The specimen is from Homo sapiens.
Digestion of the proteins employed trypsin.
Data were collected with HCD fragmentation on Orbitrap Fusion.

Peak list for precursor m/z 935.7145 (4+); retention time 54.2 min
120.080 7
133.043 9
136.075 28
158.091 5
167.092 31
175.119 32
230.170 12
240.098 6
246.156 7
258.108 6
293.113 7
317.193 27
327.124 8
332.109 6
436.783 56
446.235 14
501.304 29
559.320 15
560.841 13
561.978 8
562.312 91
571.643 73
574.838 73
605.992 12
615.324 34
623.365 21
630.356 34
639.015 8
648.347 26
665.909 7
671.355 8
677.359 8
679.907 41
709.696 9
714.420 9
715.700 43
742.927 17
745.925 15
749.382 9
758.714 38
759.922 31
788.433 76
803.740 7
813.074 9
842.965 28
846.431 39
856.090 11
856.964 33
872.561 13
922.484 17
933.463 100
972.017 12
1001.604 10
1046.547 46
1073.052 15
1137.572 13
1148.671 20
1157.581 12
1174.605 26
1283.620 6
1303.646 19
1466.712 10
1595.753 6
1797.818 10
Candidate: (+229.16)-AK(+229.16)VDEFPLC(+57.02)GHMVSDEYEQLSSEALEAAR
Confidence: 99%
Elemental formula: C156[13C]8H257N39[15N]2O54S2 | Precursor mass error: +0.4 ppm | Bond coverage: 24 of 28 | Taxon: Homo sapiens
Marked peaks: y9 = 933.46; b10^2 = 788.43; b11^3 = 571.64; b6^2 = 574.84; b4^2 = 436.78; y10 = 1046.55; b15^3 = 715.70; b8^2 = 679.91; y8 = 846.43; b16^3 = 758.71; y6 = 630.36; b12^3 = 615.32; b11^2 = 856.96; y1 = 175.12; b9^2 = 759.92; b5^2 = 501.30; imm. Y = 136.08; y3 = 317.19; b13^3 = 648.35; y11 = 1174.61; b7^2 = 623.37; b6 = 1148.67; y12 = 1303.65; b12^2 = 922.48; b15^2 = 1073.05; y5 = 559.32; y4 = 446.24; b4 = 872.56; b16^2 = 1137.57; y11-17 = 1157.58; b13^2 = 972.02; intact tag = 230.17; b18^3 = 856.09; b5 = 1001.60; y13 = 1466.71; y16 = 1797.82; b17^3 = 813.07; imm. C(cam) = 133.04; b14^3 = 677.36; y2 = 246.16; internal EY = 293.11; imm. F = 120.08; b18^2 = 1283.62; internal EQ-18 = 240.10; internal EQ = 258.11; internal SDE = 332.11; y14 = 1595.75; y1-17 = 158.09